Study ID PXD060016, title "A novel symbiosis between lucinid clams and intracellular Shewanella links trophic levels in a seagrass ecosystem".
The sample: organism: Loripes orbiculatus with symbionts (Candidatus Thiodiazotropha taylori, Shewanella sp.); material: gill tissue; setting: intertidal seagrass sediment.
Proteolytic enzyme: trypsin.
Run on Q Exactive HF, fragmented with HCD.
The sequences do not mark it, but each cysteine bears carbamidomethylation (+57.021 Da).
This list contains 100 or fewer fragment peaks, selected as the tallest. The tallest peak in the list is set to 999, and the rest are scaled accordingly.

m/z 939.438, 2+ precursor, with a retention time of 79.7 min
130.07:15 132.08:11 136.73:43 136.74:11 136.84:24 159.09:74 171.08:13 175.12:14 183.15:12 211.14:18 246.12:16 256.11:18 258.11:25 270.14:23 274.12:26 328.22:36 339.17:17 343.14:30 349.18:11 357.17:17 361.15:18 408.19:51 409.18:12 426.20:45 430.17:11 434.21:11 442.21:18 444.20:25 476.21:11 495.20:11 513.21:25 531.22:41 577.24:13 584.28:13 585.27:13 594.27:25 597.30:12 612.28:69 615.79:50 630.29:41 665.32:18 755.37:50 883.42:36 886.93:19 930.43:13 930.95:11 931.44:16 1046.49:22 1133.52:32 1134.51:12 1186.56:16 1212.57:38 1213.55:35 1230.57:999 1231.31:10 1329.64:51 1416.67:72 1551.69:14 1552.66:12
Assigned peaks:
175.12 → y1 +R
349.18 → y3 +SS
597.30 → y5 +TF
755.37 → y7 +GT
883.42 → y8 +Q
1046.49 → y9 +Y
1133.52 → y10 +S
1230.57 → y11 +P
615.79 → y11^2
1329.64 → y12 +V
665.32 → y12^2
1416.67 → y13 +S
1212.57 → y11-H2O
1213.55 → y11-NH3
171.08 → b2-H2O
258.11 → b3-H2O
531.22 → b5-H2O
630.29 → b6-H2O
930.43 → precursor-H2O^2
246.12 → int SW-CO
256.11 → int SW-H2O
274.12 → int SW
343.14 → int SSW-H2O
361.15 → int SSW
476.21 → int PSYQ
159.09 → immonium W
Call: TSSWSVPSYQGTTFSSR
Confidence in the match: very high
Runners-up: none found
Elemental formula: C82H120N22O29
Calculated monoisotopic mass: 1876.8592 Da
Bond coverage: 10 of 16
Residues whose order the peaks leave open: T1-W4, G11-T12, T13-F14